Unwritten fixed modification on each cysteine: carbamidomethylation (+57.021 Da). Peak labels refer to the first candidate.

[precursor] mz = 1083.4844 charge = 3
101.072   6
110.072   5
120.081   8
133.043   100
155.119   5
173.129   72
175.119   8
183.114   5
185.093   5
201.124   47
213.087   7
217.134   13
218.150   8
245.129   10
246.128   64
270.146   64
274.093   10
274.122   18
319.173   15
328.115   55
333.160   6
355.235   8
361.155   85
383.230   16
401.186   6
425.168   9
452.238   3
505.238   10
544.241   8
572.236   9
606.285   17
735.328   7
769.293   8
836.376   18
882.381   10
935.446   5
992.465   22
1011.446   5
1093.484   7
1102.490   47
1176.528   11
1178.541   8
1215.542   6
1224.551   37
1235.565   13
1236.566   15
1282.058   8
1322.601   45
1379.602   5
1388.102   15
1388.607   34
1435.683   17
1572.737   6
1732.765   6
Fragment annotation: 175.119 (y1 +R), 319.173 (y3 +GS), 505.238 (y5 +GE), 606.285 (y6 +T), 735.328 (y7 +E), 836.376 (y8 +T), 935.446 (y9 +V), 992.465 (y10 +G), 1178.541 (y11 +W), 1235.565 (y12 +G), 1322.601 (y13 +S), 1435.683 (y14 +I), 1572.737 (y15 +H), 1732.765 (y16 +C), 1102.490 (y21²⁺), 1224.551 (y23²⁺ +PF), 1282.058 (y24²⁺ +D), 1388.102 (y26²⁺ +PD), 201.124 (b2 +TV), 361.155 (b3 +C), 1093.484 (y21-H2O²⁺), 1215.542 (y23-H2O²⁺), 1379.602 (y26-NH3²⁺), 183.114 (b2-H2O), 173.129 (a2), 333.160 (a3), 185.093 (int PS), 213.087 (int PD), 217.134 (int PF-CO), 245.129 (int PF), 246.128 (int CL-CO), 274.122 (int CL), 328.115 (int PDD), 425.168 (int PDDP), 572.236 (int PDDPF), 110.072 (imm H), 120.081 (imm F), 133.043 (imm C(cam)), 1236.566 (y12+i), 1388.607 (y26²⁺+i)
Matches:
#1 TVCLPDDPFPSGTECHISGWGVTETGEGSR (99%)
Elemental formula: C137H206N38O50S2
Precursor error: +3.9 ppm
Measured neutral mass: 3247.431 Da

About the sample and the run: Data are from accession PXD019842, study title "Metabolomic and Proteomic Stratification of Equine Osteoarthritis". Source organism: Equus caballus. Protease: trypsin. The experiment used Q Exactive as its mass spectrometer.